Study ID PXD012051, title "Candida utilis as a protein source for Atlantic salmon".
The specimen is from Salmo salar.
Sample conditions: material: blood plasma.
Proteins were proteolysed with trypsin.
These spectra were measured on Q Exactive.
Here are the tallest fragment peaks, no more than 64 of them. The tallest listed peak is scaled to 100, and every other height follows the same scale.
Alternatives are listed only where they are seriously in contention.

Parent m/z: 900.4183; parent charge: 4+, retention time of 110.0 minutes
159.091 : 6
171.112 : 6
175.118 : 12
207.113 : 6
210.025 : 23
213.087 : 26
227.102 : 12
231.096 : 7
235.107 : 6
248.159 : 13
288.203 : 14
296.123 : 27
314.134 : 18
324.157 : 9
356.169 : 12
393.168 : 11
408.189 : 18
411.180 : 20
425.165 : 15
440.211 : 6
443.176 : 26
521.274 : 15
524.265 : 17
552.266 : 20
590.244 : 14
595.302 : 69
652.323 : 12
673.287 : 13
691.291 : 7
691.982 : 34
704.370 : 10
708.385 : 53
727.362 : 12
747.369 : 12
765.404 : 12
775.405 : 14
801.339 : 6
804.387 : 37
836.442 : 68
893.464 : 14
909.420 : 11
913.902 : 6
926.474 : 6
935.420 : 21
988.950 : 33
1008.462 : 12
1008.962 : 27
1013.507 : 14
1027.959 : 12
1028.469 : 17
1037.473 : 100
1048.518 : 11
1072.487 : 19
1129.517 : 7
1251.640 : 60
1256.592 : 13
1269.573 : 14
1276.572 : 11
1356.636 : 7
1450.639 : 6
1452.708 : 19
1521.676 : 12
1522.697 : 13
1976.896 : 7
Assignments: 248.159 is y2 +TK, 408.189 is y3 +C[+57.0215], 521.274 is y4 +L, 747.369 is y6 +PE, 804.387 is y7 +G, 935.420 is y8 +M, 1129.517 is y9 +H[+57.0215], 1276.572 is y10 +F, 1450.639 is y12 +SS, 1521.676 is y13 +A, 411.180 is b3 +HC[+57.0215]I, 524.265 is b4 +L, 595.302 is b5 +A, 708.385 is b6 +I, 836.442 is b7 +Q, 1048.518 is b9 +PD, 1027.959 is y18-H2O^2, 1028.469 is y18-NH3^2, 393.168 is b3-H2O, 296.123 is int PDT-H2O, 314.134 is int PDT, 324.157 is int PPE, 443.176 is int PDTE, 552.266 is int PPELD, 590.244 is int PDTEF, 691.291 is int PDTEFT
Best hit: HC[+57.0215]ILAIQPDTEFTPPELDASSFH[+57.0215]MGPELC[+57.0215]TK - 0.70; alternatively other - 0.30
Observed mass: 3597.644 Da